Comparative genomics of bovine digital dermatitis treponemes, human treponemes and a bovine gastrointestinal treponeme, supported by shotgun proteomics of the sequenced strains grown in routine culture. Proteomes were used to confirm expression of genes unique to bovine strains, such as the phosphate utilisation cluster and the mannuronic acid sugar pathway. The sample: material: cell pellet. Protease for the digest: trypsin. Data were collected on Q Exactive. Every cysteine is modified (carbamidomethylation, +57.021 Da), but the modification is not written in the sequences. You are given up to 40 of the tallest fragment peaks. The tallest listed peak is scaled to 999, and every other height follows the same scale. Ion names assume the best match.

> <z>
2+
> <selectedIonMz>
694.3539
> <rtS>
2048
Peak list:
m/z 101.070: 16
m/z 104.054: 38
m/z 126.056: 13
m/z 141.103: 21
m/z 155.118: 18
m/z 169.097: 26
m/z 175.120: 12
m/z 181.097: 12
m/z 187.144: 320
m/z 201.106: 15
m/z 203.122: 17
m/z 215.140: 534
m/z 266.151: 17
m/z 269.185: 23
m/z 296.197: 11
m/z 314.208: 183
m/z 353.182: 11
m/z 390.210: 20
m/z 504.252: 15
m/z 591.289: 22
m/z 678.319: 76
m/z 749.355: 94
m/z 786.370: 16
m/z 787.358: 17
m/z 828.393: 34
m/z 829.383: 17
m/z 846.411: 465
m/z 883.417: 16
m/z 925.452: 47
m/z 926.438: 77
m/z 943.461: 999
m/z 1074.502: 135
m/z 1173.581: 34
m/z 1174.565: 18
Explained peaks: 175.120 [y1], 390.210 [y4], 504.252 [y5], 591.289 [y6], 678.319 [y7], 749.355 [y8], 846.411 [y9], 943.461 [y10], 1074.502 [y11], 1173.581 [y12], 215.140 [b2], 314.208 [b3], 828.393 [y9-H2O], 829.383 [y9-NH3], 925.452 [y10-H2O], 926.438 [y10-NH3], 296.197 [b3-H2O], 187.144 [a2], 141.103 [int(PA-CO)], 169.097 [int(PA)], 266.151 [int(PPA)], 353.182 [int(PPAS)], 104.054 [M immonium]
Proposed sequence: TLVMPPASSNGTGR [0.99]
PTMs: none | Formula: C57H98N18O20S | Precursor error: +0.5 ppm | Observed mass: 1386.693 Da